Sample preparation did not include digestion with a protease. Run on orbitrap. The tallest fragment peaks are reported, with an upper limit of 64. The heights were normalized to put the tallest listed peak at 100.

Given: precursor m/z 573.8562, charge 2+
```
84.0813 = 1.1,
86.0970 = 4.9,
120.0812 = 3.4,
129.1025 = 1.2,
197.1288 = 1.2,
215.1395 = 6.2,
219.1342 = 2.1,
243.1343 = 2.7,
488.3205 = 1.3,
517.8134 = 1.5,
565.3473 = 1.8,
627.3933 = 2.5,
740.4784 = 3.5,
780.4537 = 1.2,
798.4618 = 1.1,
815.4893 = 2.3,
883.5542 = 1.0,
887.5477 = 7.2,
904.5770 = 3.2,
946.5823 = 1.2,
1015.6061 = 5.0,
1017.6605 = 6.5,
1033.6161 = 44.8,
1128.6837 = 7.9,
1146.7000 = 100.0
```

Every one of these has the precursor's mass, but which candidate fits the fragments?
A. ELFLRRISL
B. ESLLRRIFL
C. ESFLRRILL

Candidate A, ELFLRRISL. A count of matched b and y ions gives 7 for A, 2 for B and 2 for C.

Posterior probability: 99%
Peak labels: 86.10 = imm. L/I, 120.08 = imm. F, 215.14 = a2+, 219.13 = y2+, 243.13 = b2+, 488.32 = y4+, 627.39 = y5-NH3+, 740.48 = y6-NH3+, 798.46 = b6-NH3+, 815.49 = b6+, 887.55 = y7-NH3+, 904.58 = y7+, 1015.61 = b8+, 1017.66 = y8+, 1146.70 = precursor+